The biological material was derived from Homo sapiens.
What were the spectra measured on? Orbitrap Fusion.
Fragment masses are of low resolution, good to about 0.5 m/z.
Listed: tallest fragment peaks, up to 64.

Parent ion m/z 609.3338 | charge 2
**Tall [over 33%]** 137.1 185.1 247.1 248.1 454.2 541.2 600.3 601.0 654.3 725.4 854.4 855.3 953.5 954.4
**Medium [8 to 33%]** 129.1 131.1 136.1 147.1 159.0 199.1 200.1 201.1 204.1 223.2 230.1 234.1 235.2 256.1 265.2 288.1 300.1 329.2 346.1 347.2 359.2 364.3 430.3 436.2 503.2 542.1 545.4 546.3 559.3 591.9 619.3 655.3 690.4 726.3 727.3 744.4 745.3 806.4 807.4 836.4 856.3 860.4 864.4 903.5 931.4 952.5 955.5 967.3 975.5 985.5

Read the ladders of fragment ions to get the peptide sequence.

In neutral form, the 2+ precursor at m/z 609.3338 has a mass of 1216.653 Da.

In the y series, reading runs from the C-terminus and begins at water plus a proton (19.018):
y? 185.1: +166.1 = residues left unassigned
y? 300.1: +115.0 = D
y? 454.2: +154.1 = maybe G + P; order not shown
y? 541.2: +87.0 = S
y? 654.3: +113.1 = L/I
y? 725.4: +71.1 = A
y? 854.4: +129.0 = E
y? 953.5: +99.1 = V
Delta mass, final y ion to intact peptide (MH+): 264.2 = maybe T + Y; order not shown

b ladder, read from the N-terminal end, beginning with a proton (1.007):
b2 265.2: +264.2 = maybe T + Y; order not shown
b3 364.3: +99.1 = V

Sequence with mass gaps: {264.2}VEALS{154.1}D{166.1}. L is written for L/I.

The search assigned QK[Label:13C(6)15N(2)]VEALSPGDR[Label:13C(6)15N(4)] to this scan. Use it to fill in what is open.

QK[Label:13C(6)15N(2)] accounts for the 264.2 gap (calc. 264.168).
PG accounts for the 154.1 gap (calc. 154.074).
R[Label:13C(6)15N(4)] accounts for the 166.1 gap (calc. 166.109).
Peptide mass: 1216.653 Da (calculated).

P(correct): 0.99
Matched peaks: [(953.5, "y9"), (854.4, "y8"), (954.4, "y9 iso1"), (247.1, "b2-H2O"), (725.4, "y7"), (541.2, "y5"), (185.1, "y1"), (855.3, "y8 iso1"), (600.3, "precursor-H2O²⁺"), (654.3, "y6"), (454.2, "y4"), (726.3, "y7 iso1"), (347.2, "b3-NH3"), (364.3, "b3"), (436.2, "y4-H2O"), (542.1, "y5 iso1"), (655.3, "y6 iso1"), (545.4, "y10²⁺"), (836.4, "y8-H2O"), (265.2, "b2"), (346.1, "b3-H2O"), (300.1, "y2")]